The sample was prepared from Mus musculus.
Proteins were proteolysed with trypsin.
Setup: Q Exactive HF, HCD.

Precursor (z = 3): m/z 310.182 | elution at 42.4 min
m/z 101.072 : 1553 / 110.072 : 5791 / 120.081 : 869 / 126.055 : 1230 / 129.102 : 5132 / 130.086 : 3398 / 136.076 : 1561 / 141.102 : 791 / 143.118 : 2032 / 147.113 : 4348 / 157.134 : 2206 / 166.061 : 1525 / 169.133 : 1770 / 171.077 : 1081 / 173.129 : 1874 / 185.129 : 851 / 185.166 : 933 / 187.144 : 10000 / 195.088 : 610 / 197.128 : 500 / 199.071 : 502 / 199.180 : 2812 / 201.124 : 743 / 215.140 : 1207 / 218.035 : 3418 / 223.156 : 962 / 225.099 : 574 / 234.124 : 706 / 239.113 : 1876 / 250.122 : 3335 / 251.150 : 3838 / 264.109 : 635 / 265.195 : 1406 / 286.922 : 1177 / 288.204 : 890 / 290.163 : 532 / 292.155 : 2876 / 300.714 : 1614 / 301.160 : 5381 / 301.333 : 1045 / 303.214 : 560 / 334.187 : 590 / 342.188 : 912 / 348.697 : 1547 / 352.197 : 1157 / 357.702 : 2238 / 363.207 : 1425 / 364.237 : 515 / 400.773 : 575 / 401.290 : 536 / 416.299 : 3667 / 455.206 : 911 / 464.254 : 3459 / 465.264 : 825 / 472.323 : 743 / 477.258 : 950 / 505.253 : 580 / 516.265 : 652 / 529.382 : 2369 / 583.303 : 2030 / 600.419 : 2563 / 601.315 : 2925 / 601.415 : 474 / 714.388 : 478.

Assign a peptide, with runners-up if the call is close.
{"TLLHTLCK": "99%"}

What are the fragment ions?
187.144 = a(2), 110.072 = imm H, 301.160 = y(5)(2+), 129.102 = y(1)-H2O, 147.113 = y(1), 251.150 = int LH, 464.254 = y(4), 130.086 = y(1)-NH3, 250.122 = y(2), 601.315 = y(5), 292.155 = y(5)-H2O(2+), 357.702 = y(6)(2+), 583.303 = y(5)-H2O, 239.113 = int HT, 348.697 = y(6)-H2O(2+), 363.207 = y(3), 215.140 = b(2), 352.197 = int LHT, 223.156 = int LH-CO, 455.206 = int HTLC, 334.187 = int LHT-H2O, 364.237 = int LLH, 197.128 = b(2)-H2O

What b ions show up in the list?
b2.

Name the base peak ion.
m/z: 187.144 | Ion: a(2) | Description: the first 2 residues (TL), charge 1+, minus CO

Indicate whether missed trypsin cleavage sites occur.
No missed sites.